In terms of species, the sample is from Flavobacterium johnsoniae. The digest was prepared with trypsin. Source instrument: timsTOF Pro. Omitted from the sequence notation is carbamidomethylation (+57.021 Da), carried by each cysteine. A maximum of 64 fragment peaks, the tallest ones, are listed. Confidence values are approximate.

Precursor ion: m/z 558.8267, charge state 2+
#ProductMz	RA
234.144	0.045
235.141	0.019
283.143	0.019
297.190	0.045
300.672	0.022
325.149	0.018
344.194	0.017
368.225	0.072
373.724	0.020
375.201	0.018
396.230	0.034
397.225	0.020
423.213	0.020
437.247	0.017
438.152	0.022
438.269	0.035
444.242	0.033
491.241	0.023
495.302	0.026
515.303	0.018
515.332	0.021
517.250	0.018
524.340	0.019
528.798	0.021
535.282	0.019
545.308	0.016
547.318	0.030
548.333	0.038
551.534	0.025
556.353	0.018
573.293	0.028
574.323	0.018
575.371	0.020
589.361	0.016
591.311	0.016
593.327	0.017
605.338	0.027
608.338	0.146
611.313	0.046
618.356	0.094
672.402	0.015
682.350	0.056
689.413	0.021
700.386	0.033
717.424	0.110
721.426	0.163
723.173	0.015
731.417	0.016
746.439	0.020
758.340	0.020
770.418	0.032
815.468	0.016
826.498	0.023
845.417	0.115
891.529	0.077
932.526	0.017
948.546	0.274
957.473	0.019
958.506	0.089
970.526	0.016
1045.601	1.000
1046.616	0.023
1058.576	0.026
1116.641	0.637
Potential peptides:
* APGGIINFISK [confident]
Error: +4.4 ppm
Matched intensity: 62%
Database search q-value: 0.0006
Precursor neutral mass: 1115.639 Da
Stretches of unproven order: N7-F8
Peak labels:
234.14: y2+
283.14: b4+
375.20: int(INF)
438.27: int(PGGII)
591.31: y5-NH3+
605.34: b7-H2O+
608.34: y5+
721.43: y6+
770.42: b8+
891.53: y8+
948.55: y9+
970.53: b10+
1045.60: y10+
1116.64: precursor+